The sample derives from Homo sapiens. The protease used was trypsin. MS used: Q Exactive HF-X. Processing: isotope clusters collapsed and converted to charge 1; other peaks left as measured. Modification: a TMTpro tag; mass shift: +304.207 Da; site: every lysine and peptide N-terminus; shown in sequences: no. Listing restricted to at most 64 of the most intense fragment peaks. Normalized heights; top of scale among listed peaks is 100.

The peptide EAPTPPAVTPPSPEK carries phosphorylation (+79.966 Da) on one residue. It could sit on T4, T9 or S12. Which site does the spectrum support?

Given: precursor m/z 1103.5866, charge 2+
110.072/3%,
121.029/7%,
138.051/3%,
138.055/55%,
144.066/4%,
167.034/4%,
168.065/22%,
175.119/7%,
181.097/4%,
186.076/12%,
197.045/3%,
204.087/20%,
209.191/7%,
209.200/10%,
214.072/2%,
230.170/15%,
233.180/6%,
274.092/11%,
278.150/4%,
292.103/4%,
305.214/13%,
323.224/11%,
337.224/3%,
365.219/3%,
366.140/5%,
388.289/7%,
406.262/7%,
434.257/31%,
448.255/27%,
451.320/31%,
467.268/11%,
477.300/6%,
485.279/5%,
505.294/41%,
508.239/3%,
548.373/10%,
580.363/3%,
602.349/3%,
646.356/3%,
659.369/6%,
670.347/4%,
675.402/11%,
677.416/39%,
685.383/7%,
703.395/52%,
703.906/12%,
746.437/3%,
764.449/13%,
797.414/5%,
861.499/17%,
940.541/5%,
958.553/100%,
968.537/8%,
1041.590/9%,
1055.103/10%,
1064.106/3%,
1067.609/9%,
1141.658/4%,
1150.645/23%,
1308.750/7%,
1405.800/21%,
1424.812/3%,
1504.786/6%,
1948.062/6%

The modified residue is T9: EAPTPPAVT(ph)PPSPEK. The assignment to T9 agrees with y4 at 764.449, y5 at 861.499 and y6 at 958.553, while the assignment to S12 does not. Modification at T9 explains b7 at 968.537 and b8 at 1067.609; modification at T4 does not.

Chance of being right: 99%
Annotated peaks:
* 305.214 = tag ion
* 365.219 = int(PPAV)
* 406.262 = a1
* 434.257 = b1
* 451.320 = y1
* 477.300 = a2
* 505.294 = b2
* 508.239 = int(PPSPE)
* 580.363 = y2
* 602.349 = b3
* 675.402 = a4
* 677.416 = y3
* 685.383 = b4-H2O
* 703.395 = b4
* 746.437 = y4-H2O
* 764.449 = y4
* 861.499 = y5
* 940.541 = y6-H2O
* 958.553 = y6
* 968.537 = b7
* 1041.590 = y7-H3PO4
* 1067.609 = b8
* 1150.645 = b9-H3PO4
* 1308.750 = y10-H3PO4
* 1405.800 = y11-H3PO4